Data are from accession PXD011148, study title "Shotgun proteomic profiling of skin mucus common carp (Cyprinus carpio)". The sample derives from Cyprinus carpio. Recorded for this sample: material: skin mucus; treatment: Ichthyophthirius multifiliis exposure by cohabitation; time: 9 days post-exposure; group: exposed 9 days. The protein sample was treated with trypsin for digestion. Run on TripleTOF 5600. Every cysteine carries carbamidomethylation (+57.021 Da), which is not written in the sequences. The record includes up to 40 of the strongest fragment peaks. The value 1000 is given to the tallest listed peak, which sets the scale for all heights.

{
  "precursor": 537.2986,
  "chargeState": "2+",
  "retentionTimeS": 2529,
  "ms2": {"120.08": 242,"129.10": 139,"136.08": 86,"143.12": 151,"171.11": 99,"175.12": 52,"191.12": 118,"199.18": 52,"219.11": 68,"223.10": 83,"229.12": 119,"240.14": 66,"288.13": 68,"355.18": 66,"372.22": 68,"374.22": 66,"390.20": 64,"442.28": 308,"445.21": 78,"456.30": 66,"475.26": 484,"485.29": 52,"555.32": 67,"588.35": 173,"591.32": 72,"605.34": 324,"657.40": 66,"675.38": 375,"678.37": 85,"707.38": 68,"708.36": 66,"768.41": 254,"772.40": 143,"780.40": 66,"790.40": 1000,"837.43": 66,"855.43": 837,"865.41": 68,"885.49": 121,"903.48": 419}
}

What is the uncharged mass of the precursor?
First m/z − 1.00728, then × 2: 1072.583 Da.

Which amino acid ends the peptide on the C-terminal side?
R, arginine.

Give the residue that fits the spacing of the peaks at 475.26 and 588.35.
The observed gap, 113.09, agrees with the residue mass of leucine or isoleucine (L/I), 113.08.

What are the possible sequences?
1. GIIDSITAQR, probability 99%

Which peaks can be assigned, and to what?
790.40  y7
475.26  y4
903.48  y8
675.38  y6
588.35  y5
143.12  a2
772.40  y7-H2O
885.49  y8-H2O
229.12  int ID
171.11  b2
374.22  y3
175.12  y1

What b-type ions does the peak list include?
b2.

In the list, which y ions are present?
y1, y3, y4, y5, y6, y7 and y8.

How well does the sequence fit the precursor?
The calculated m/z equals 537.3011; accordingly, the error equals -4.7 ppm.